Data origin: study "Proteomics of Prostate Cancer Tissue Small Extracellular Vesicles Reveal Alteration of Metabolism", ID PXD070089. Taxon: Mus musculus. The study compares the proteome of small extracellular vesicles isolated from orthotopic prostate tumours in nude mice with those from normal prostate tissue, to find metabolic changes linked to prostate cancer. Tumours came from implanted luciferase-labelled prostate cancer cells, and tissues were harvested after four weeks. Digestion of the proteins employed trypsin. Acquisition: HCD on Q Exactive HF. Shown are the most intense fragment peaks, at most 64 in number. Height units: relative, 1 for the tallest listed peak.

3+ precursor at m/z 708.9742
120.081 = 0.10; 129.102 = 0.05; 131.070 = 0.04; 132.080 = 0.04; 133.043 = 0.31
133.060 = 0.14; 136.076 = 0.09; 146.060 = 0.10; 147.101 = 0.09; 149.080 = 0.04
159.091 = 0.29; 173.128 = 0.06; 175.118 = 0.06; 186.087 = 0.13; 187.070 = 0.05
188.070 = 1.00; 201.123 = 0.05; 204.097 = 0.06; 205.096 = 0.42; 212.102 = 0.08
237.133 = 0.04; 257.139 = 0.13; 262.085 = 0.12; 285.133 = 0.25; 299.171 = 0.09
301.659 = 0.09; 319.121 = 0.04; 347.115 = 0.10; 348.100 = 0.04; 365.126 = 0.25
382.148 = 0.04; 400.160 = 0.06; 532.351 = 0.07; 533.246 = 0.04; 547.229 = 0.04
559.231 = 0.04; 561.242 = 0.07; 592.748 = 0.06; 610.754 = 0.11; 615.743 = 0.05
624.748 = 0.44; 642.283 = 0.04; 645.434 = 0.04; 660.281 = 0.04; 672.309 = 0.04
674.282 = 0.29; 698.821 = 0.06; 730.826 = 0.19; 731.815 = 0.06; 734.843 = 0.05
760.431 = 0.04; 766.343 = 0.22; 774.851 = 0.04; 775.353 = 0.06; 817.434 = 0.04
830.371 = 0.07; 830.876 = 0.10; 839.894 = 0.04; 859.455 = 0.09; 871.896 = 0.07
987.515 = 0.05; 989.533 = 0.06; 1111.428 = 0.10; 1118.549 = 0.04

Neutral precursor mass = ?
It is 2123.901 Da, since (m/z − 1.00728) × 3 gives that value.

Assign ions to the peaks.
120.081 imm. F; 133.043 imm. C(cam); 159.091 imm. W; 205.096 y1; 237.133 internal VH; 257.139 a2; 262.085 internal TC(cam); 285.133 b2; 347.115 y2-H2O; 365.126 y2; 382.148 b3-H2O; 400.160 b3; 547.229 b4; 615.743 b10-H2O^2+; 624.748 b10^2+; 674.282 b11^2+; 730.826 b12^2+; 766.343 b13^2+; 830.371 b14^2+; 830.876 b14^2+ isotope; 871.896 b15-H2O^2+; 1111.428 b9

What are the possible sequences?
HFDFM(ox)GTC(cam)VHVLAQTC(cam)W
Certainty: 99%

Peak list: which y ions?
y1 and y2.